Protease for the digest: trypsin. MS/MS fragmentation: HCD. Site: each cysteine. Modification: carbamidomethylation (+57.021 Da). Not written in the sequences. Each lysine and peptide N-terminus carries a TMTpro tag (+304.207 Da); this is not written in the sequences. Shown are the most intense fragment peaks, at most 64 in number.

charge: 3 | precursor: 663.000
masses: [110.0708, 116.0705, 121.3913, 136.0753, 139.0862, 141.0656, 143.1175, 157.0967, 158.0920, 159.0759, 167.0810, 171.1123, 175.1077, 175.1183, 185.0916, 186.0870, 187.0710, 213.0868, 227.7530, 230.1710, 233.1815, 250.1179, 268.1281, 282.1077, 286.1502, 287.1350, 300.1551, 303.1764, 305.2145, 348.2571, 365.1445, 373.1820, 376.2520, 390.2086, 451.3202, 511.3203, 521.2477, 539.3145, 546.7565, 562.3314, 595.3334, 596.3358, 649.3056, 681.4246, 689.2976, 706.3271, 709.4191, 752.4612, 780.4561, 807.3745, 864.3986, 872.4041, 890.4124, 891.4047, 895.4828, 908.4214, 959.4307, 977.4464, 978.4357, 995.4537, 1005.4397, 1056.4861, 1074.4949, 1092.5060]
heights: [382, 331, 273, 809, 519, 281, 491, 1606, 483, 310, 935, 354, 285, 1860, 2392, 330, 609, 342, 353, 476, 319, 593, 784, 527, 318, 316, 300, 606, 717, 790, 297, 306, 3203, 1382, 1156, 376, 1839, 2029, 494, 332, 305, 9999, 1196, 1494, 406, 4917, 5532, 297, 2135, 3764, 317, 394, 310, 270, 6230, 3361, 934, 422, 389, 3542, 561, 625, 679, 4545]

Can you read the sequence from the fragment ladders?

A neutral mass of 1985.978 Da follows from the precursor at m/z 663.000 with charge 3+.

Stepping through the y ions from the C-terminus, beginning from water plus a proton (19.018):
y1 175.1183: +156.1005 = R
y? 303.1764: +128.0581 = a gap that fits Q, or A + G (order open)
y? 390.2086: +87.0322 = S
y? 521.2477: +131.0391 = M
y? 649.3056: +128.0579 = Q
y? 706.3271: +57.0215 = G
y? 807.3745: +101.0474 = T
y? 908.4214: +101.0469 = T
y? 995.4537: +87.0323 = S
y? 1092.5060: +97.0523 = P
From the final y ion to the full peptide (MH+): 894.48 = a gap that this step does not resolve

b-ion series, N-terminus onward, starting at 1.007 (a proton):
b1 376.2520: +375.2447 = A with the terminal +304.21
b2 539.3145: +163.0625 = Y
b3 596.3358: +57.0213 = G
b4 709.4191: +113.0833 = L/I
b5 780.4561: +71.0370 = A
b6 895.4828: +115.0267 = D

Together the steps give AYGLADPSTTGQMS[128.0581]R, with each open stretch written as its mass. Any L could be I.

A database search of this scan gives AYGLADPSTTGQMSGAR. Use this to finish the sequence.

Gap 128.0581 -> GA (128.059)
Whole peptide: calculated 1985.980 Da, measured 1985.978.

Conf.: 0.99
Explained peaks:
136.0753	imm(Y)
141.0656	int TG-H2O
143.1175	int GL-CO
157.0967	int PS-CO
158.0920	y(1)-NH3
159.0759	int TG
167.0810	int PS-H2O
171.1123	int GL
175.1183	y(1)
185.0916	int PS
186.0870	int GQ
187.0710	int AD
213.0868	int DP
286.1502	y(3)-NH3
287.1350	int TGQ
300.1551	int LAD
303.1764	y(3)
305.2145	tag ion
348.2571	a(1)
373.1820	y(4)-NH3
376.2520	b(1)
390.2086	y(4)
511.3203	a(2)
521.2477	y(5)
539.3145	b(2)
546.7565	y(11) 2+
596.3358	b(3)
649.3056	y(6)
681.4246	a(4)
689.2976	y(7)-NH3
706.3271	y(7)
709.4191	b(4)
752.4612	a(5)
780.4561	b(5)
807.3745	y(8)
890.4124	y(9)-H2O
895.4828	b(6)
908.4214	y(9)
977.4464	y(10)-H2O
978.4357	y(10)-NH3
995.4537	y(10)
1074.4949	y(11)-H2O
1092.5060	y(11)